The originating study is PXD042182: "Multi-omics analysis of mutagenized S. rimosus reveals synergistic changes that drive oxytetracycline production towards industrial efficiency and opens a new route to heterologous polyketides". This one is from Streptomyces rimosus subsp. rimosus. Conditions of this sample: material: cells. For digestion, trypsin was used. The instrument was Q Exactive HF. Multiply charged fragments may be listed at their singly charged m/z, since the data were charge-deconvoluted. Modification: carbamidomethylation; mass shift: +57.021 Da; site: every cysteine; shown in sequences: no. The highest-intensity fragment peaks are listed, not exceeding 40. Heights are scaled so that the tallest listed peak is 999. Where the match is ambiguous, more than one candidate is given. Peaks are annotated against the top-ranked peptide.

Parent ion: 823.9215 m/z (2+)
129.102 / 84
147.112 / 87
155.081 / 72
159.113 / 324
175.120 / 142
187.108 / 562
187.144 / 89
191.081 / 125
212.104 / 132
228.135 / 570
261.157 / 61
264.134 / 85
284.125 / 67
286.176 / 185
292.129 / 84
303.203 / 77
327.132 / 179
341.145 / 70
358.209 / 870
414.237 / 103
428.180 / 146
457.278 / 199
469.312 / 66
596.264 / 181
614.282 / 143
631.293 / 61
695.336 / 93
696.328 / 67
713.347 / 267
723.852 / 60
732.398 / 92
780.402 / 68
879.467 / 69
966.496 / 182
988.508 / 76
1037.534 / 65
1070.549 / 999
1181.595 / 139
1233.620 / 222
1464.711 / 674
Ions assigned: 129.102 [y1-H2O], 147.112 [y1], 159.113 [a2], 187.108 [b2], 212.104 [internal-PN], 228.135 [internal-VQ], 261.157 [y2], 264.134 [internal-QY-CO], 286.176 [b3], 292.129 [internal-QY], 327.132 [internal-PND], 358.209 [y3], 414.237 [b4], 428.180 [internal-PNDT], 457.278 [y4], 614.282 [internal-PNDTSV], 780.402 [y14 2+], 1070.549 [y10], 1233.620 [y11]
Peptide matches:
1) SVVQYPNDTSVVPNK: near certain
Modifications: none; Molecular formula: C72H115N19O25; Calculated monoisotopic mass: 1645.8312 Da; Bonds covered: 9 of 14; From protein: Ribonuclease YeeF (yeeF, A0ABY3ZEV7); Protein positions: 169-183; Precursor neutral mass: 1645.828 Da; Order not fixed by the main ion series: P6-V11